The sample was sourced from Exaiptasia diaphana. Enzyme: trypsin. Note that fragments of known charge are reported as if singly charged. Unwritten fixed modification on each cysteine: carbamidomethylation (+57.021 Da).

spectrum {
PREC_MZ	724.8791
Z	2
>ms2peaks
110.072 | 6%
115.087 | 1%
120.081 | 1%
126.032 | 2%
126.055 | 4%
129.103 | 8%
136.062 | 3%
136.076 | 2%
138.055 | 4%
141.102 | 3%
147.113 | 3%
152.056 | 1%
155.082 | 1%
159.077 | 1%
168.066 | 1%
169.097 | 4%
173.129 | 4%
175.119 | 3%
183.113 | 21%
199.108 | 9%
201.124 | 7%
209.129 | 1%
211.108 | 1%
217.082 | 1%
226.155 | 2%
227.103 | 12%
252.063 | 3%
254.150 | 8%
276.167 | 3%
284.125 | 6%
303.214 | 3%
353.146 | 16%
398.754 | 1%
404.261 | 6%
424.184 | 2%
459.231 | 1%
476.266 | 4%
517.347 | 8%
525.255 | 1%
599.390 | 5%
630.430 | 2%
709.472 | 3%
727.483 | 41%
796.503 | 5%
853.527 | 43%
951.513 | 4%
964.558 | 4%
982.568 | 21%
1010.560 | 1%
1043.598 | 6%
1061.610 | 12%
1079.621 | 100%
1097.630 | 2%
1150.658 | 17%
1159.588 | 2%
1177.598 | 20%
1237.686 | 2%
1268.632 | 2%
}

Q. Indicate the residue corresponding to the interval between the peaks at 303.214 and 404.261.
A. The observed gap, 101.047, agrees with the residue mass of threonine (T), 101.048.

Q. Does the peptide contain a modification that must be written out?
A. Yes, the peptide is modified: phosphorylation on S7.

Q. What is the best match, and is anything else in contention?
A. LSAPEGS[+79.9663]PILTRK
Confidence: 99%

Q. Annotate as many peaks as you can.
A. 1079.62: y_10-H3PO4 | 853.53: y_8-H3PO4 | 727.48: y_6 | 183.11: b_2-H2O | 982.57: y_9-H3PO4 | 1177.60: y_10 | 1150.66: y_11-H3PO4 | 227.10: PE internal | 199.11: PE-CO internal | 129.10: y_1-H2O | 254.15: b_3-H2O | 517.35: y_4 | 201.12: b_2 | 284.13: PEG internal | 404.26: y_3 | 796.50: y_7-H3PO4 | 173.13: a_2 | 169.10: AP internal | 141.10: AP-CO internal | 709.47: y_6-H2O | 147.11: y_1 | 303.21: y_2 | 630.43: y_5 | 1237.69: y_12-H3PO4 | 1159.59: y_10-H2O | 159.08: SA internal | 398.75: y_7-H3PO4++

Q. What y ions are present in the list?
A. y1, y2, y3, y4, y5, y6 and y10.

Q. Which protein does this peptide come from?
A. G-protein coupled receptors family 3 profile domain-containing protein (A0A913XEA7), residues 848 to 860.